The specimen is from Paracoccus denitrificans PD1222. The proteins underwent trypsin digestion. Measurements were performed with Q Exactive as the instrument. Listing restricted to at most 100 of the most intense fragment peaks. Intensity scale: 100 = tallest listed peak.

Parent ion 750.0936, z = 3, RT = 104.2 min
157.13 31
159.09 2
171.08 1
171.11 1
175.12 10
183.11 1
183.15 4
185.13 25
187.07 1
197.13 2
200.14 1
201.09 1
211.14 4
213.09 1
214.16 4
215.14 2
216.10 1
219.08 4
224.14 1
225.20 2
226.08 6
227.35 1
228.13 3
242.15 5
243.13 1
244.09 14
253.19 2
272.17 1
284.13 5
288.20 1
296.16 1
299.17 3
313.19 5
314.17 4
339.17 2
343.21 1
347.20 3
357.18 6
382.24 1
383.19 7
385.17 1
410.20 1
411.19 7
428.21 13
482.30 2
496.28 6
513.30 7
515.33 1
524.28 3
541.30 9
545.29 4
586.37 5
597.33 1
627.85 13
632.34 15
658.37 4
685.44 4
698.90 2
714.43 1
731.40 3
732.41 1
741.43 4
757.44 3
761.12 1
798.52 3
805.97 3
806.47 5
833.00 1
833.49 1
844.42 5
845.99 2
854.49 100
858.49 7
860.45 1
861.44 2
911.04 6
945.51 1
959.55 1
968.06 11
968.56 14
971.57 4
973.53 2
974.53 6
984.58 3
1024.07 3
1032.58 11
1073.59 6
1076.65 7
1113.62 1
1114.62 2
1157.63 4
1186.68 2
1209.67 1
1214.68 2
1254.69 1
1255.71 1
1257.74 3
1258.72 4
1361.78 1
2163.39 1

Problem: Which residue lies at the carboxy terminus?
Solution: Arginine (R).

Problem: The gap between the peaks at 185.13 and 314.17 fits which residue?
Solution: Spacing 129.04 -> glutamate (E), residue mass 129.04.

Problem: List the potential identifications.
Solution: ALENLPLTAVILRPDGVEATR 99%

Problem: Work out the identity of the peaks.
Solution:
854.49  y16 2+
157.13  a2
185.13  b2
632.34  y6
968.56  y18 2+ iso1
244.09  EN internal
428.21  b4
1032.58  y19 2+
968.06  y18 2+
175.12  y1
541.30  b5
513.30  a5
411.19  b4-NH3
357.18  LEN internal
911.04  y17 2+
226.08  EN-H2O internal
806.47  y15 2+ iso1
844.42  y8
314.17  b3
211.14  LP internal
183.15  LP-CO internal
1024.07  y19-NH3 2+
347.20  y3
524.28  b5-NH3
228.13  NL internal
805.97  y15 2+
339.17  LEN-H2O internal
215.14  LT internal
482.30  PLTAV internal
698.90  y13 2+
197.13  LT-H2O internal
216.10  EN-CO internal
959.55  y18-NH3 2+
200.14  NL-CO internal
296.16  b3-H2O
410.20  b4-H2O
1209.67  y11-NH3
1113.62  y10
213.09  PD internal
171.11  AV internal
243.13  LE internal
201.09  EA internal

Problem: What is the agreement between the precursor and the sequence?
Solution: The error is +0.1 ppm, given a calculated m/z of 750.0935.